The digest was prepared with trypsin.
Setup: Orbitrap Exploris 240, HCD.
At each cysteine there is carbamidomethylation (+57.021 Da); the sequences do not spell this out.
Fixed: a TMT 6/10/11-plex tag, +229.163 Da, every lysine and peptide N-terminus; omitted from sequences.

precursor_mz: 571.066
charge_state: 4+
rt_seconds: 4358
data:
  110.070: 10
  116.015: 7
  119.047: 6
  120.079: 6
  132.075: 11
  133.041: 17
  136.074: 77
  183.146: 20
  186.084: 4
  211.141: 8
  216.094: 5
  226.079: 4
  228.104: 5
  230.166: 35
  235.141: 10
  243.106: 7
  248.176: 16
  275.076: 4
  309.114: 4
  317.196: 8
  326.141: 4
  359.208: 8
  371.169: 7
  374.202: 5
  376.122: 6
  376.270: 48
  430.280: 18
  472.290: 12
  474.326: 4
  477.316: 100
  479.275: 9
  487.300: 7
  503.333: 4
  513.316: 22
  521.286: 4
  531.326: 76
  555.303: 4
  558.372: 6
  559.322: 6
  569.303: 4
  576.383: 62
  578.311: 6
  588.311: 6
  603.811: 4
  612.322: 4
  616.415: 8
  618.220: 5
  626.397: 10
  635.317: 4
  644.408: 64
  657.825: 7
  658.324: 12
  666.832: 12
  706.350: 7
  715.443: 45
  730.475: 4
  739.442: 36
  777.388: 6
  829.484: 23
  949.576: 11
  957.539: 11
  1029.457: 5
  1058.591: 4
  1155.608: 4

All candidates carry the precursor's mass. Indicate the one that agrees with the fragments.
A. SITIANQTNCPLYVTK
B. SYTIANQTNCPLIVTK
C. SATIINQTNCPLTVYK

A, i.e. SITIANQTNCPLYVTK. The matched b and y ions number 13 for A, 4 for B and 8 for C.

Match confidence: confident, 99%
Peak identities: y1 at 376.270, y2 at 477.316, y3 at 576.383, y4 at 739.442, y6 at 949.576, y7^2+ at 555.303, y8^2+ at 612.322, b1 at 317.196, b2 at 430.280, b3 at 531.326, b4 at 644.408, b5 at 715.443, b6 at 829.484, b7 at 957.539, b8 at 1058.591, y3-H2O at 558.372, y8-NH3^2+ at 603.811, b3-H2O at 513.316, b4-H2O at 626.397, b9-NH3 at 1155.608, a3 at 503.333, a4 at 616.415, int PL-CO at 183.146, int AN at 186.084, int PL at 211.141, int TN at 216.094, int NQ at 243.106, int NC at 275.076, int CPL at 371.169, int PLY at 374.202, int TNC at 376.122, immonium C(cam) at 133.041, immonium Y at 136.074, cleaved tag at 230.166